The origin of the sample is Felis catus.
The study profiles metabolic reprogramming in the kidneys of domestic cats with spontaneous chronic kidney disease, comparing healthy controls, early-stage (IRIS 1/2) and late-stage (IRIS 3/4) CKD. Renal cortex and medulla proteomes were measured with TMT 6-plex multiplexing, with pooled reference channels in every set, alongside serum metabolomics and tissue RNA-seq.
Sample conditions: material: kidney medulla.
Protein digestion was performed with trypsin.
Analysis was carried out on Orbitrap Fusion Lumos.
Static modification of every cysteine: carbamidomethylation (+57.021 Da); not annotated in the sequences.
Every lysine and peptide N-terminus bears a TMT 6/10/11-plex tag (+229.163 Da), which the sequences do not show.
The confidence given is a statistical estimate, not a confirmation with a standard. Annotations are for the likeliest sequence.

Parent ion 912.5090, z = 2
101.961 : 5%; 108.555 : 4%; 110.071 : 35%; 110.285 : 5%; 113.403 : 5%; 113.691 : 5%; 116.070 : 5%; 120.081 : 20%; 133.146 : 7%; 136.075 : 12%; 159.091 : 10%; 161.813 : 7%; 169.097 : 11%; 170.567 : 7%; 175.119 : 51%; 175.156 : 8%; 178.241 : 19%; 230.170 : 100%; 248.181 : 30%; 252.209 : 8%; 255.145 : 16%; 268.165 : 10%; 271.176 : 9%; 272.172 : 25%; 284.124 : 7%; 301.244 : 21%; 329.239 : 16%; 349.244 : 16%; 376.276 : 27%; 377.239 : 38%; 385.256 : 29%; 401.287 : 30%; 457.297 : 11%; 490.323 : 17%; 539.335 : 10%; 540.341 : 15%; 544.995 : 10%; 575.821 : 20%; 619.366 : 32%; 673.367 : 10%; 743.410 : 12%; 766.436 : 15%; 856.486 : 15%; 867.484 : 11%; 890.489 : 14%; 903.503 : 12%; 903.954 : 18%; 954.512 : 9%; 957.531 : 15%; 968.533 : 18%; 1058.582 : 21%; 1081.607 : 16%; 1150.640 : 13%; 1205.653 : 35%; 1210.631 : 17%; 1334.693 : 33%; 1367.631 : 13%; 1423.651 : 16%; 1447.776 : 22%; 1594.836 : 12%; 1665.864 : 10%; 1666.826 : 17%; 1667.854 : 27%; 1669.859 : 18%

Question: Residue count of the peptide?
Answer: The peptide has 14 residues.

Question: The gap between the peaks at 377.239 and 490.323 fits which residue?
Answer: With a residue mass of 113.084, leucine or isoleucine (L/I) matches the gap of 113.084.

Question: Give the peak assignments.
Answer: y1 (175.119), y2 (272.172), y3 (385.256), y7 (743.410), y8 (856.486), y9 (957.531), y10 (1058.582), y11 (1205.653), y12 (1334.693), y13 (1447.776), b1 (377.239), b2 (490.323), b3 (619.366), b4 (766.436), b5 (867.484), b6 (968.533), b7 (1081.607), y2-NH3 (255.145), b8-H2O (1150.640), a1 (349.244), prec-H2O++ (903.503), imm F (120.081), intact tag (230.170)

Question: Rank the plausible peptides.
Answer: FLEFTTLSAAELPR, 0.99

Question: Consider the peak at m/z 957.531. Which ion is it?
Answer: The peak at m/z 957.531 is the ion y9, which here means the last 9 residues (TLSAAELPR), charge 1+.

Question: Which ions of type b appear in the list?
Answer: b1, b2, b3, b4, b5, b6 and b7.

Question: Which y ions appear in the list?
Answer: y1, y2, y3, y7, y8, y9, y10, y11, y12 and y13.